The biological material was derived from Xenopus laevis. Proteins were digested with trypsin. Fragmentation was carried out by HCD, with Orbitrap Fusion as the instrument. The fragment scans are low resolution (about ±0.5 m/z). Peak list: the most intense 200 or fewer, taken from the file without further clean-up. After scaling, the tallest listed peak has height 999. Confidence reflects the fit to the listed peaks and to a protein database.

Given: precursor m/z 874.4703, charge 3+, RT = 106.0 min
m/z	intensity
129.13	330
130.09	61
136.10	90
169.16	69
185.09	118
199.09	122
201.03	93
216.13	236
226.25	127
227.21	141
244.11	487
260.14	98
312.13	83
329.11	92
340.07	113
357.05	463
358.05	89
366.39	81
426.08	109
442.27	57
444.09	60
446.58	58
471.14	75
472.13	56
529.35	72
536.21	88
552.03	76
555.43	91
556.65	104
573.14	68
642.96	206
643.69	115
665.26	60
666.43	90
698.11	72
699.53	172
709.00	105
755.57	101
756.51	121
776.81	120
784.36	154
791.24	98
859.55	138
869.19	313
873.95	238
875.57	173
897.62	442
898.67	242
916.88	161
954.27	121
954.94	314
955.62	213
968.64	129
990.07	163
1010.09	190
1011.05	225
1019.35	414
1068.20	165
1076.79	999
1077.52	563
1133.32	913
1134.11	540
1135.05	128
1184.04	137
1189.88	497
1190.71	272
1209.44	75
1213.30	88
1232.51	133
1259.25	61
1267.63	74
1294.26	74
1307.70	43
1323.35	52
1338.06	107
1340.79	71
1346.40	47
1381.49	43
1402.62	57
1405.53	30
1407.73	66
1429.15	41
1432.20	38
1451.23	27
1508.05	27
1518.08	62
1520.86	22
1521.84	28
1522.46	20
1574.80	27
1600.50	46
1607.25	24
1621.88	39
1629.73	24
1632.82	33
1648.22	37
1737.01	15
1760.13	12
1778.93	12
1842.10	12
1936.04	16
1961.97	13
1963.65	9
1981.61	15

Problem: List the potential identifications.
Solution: NELLDENGPELLPRGDMLLLLTR, probability 99%

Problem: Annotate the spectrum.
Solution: 216.13 is a2, 244.11 is b2, 329.11 is a3, 340.07 is b3-NH3, 357.05 is b3, 358.05 is b3 iso1, 442.27 is a4, 642.96 is y11^2+, 699.53 is y12^2+, 709.00 is b13-H2O^2+, 859.55 is y7, 869.19 is y15^2+, 897.62 is y16^2+, 954.94 is y17^2+, 1010.09 is y18-H2O^2+, 1019.35 is y18^2+, 1076.79 is y19^2+, 1133.32 is y20^2+, 1189.88 is y21^2+, 1267.63 is y11-NH3, 1621.88 is y14-H2O, 1629.73 is b15-H2O, 1737.01 is y15

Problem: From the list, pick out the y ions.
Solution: y7, y11, y12, y15, y16, y17, y18, y19, y20 and y21.